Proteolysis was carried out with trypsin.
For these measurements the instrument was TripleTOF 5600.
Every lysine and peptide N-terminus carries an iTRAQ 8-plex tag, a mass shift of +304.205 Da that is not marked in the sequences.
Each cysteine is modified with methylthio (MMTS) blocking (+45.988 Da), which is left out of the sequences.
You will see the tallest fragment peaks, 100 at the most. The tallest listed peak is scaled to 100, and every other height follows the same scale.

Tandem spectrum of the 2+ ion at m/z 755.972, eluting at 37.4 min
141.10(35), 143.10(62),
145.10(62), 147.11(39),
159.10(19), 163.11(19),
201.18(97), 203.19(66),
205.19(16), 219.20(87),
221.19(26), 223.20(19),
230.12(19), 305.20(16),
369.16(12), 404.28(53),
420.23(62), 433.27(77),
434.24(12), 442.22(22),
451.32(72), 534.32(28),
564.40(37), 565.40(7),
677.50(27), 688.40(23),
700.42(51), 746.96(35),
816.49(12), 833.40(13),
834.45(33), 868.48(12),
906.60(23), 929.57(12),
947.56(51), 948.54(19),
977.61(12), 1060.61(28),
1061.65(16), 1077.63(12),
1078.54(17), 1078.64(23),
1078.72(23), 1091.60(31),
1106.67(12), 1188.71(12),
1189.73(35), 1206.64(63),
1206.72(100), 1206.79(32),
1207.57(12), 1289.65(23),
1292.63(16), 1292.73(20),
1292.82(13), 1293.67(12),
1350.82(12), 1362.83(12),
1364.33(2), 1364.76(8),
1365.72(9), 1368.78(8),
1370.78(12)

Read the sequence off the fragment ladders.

The precursor appears at m/z 755.972 with charge 2+; its neutral mass is 1509.929 Da.

y-ion ladder, read starting at the C-terminus, from H2O plus a proton (19.018):
y1 451.32: +432.30 = K(+304.21)
y2 564.40: +113.08 = L/I
y3 677.50: +113.10 = L/I
y5 906.60: +229.10 = a gap that fits Q + T (order open)
Spacing between the final y ion and MH+: 604.34 = a gap that fits H + Y, or N + W, after taking off the terminal +304.21 (order open)

b series, read from the N-terminus, beginning at a proton (1.007):
b1 433.27: +432.26 = Q with the terminal +304.21
b2 534.32: +101.05 = T
b? 834.45: +300.13 = a gap that fits H + Y, or N + W (order open)
b? 1060.61: +226.16 = possibly L/I + L/I
Step from the final b ion to the whole peptide (MH+ - H2O): 432.32 = K(+304.21)

Given the precursor mass, the b ion at 534.32 and the y ion at 906.60 break bonds that are 71.02 apart: A

Result: QTA[gap 229.10]LLK, incomplete where a mass is shown. Each L may be isoleucine.

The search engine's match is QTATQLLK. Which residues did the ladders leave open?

TQ weighs 229.106, for the gap of 229.10.
Calculated mass 1509.934 Da; observed 1509.929 Da.

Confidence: 0.99
Explained peaks: {"433.27": "b1", "451.32": "y1", "947.56": "b6", "564.40": "y2", "746.96": "precursor-H2O^2", "834.45": "b5", "534.32": "b2", "1060.61": "b7", "677.50": "y3", "688.40": "b4-H2O", "906.60": "y5", "1061.65": "y7-NH3"}